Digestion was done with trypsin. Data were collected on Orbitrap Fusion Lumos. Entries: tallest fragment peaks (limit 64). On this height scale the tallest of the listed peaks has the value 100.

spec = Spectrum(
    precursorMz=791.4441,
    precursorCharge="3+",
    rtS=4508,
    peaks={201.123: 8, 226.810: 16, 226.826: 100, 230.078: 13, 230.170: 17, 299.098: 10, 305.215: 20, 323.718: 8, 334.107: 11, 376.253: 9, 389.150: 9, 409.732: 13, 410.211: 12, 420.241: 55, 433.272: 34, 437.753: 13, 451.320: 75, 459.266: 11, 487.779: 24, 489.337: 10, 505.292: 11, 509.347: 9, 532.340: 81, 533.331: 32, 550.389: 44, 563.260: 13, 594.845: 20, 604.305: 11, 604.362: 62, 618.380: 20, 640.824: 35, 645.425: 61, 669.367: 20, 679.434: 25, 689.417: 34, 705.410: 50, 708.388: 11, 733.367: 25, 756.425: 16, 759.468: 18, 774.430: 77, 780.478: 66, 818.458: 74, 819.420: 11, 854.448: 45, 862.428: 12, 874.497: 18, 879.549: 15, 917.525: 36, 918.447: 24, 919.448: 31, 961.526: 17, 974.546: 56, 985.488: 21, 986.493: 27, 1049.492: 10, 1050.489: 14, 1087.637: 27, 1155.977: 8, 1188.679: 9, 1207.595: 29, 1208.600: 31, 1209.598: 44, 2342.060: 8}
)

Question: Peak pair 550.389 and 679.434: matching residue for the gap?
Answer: Gap: 129.045 | Match: glutamate (E) | Residue mass: 129.043

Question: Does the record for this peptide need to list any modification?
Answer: Yep: a TMTpro tag on the N-terminus, oxidation on M11 and a TMTpro tag on K17.

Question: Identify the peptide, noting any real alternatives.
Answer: [+304.2071]-EALAEVGITGM[+15.9949]TVTEVK[+304.2071], probability 99%

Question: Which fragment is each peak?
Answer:
- y1, 451.32
- b5, 818.46
- y4, 780.48
- b7, 974.55
- y2, 550.39
- b6, 917.53
- b4, 689.42
- b8, 1087.64
- y3, 679.43
- intact tag, 305.22
- b3, 618.38
- y16-NH3^2, 961.53
- y5, 879.55
- b2, 505.29
- b9, 1188.68
Likely interfering peptide: [+304.2071]-QVINDSMDIMGGAGISM[+15.9949]GPR [z=3] - b2 532.34, y5 563.26, b3 645.43, y7 733.37, b4 759.47, b5 874.50, y10 918.45, y11 1049.49, b8 1207.60